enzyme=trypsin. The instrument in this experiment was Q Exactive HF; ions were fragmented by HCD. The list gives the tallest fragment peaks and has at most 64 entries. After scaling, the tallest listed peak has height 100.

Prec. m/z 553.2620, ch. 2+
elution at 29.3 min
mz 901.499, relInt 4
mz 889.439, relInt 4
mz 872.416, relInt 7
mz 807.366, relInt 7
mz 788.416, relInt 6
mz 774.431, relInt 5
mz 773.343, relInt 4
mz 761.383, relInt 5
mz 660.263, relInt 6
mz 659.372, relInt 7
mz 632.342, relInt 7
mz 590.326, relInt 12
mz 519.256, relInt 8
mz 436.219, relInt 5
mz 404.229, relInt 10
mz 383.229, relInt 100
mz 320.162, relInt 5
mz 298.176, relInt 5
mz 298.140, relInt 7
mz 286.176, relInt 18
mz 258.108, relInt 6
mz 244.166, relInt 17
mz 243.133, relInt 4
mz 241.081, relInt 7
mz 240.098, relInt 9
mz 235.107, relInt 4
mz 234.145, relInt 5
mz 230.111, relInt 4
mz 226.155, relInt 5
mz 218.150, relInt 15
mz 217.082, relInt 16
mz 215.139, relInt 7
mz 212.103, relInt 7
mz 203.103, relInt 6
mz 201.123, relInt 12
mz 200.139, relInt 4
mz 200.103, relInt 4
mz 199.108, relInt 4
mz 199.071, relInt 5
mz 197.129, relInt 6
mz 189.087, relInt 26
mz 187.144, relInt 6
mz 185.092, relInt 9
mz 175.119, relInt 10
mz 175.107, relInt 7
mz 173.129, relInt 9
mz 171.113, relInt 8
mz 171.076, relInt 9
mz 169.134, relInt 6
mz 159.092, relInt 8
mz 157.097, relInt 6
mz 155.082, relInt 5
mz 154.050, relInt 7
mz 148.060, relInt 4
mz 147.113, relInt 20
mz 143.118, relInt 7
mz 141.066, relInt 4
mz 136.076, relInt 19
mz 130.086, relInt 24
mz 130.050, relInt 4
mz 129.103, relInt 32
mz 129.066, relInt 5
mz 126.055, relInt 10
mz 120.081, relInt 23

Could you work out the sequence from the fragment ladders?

With m/z 553.2620 and charge 2+, the precursor has a neutral mass of 1104.509 Da.

y series, reading in from the C-terminus, initial value water plus a proton (19.018):
y1 147.113: +128.095 = K
y2 218.150: +71.037 = A
y3 404.229: +186.079 = W
y4 519.256: +115.027 = D
y5 632.342: +113.086 = L/I
y6 761.383: +129.041 = E
y7 889.439: +128.056 = Q
From the last y ion to the intact peptide (MH+): 216.08 = tentatively C + L/I, or D + T, or E + S, order unknown

The steps fix [gap 216.08]QELDWAK, where a mass stands for residues that they leave open. L is written for L/I.

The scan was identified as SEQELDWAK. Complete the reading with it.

216.08: SE, 216.075 by calculation
Peptide mass: 1104.509 Da (calculated).

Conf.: very strong, 99%
Marked peaks: 129.103 y1-H2O, 189.087 a2, 130.086 y1-NH3, 147.113 y1, 217.082 b2, 218.150 y2, 201.123 y2-NH3, 404.229 y3, 159.092 imm. W, 519.256 y4, 632.342 y5, 872.416 y7-NH3, 436.219 y7-H2O++, 761.383 y6, 199.071 b2-H2O, 200.139 y2-H2O, 889.439 y7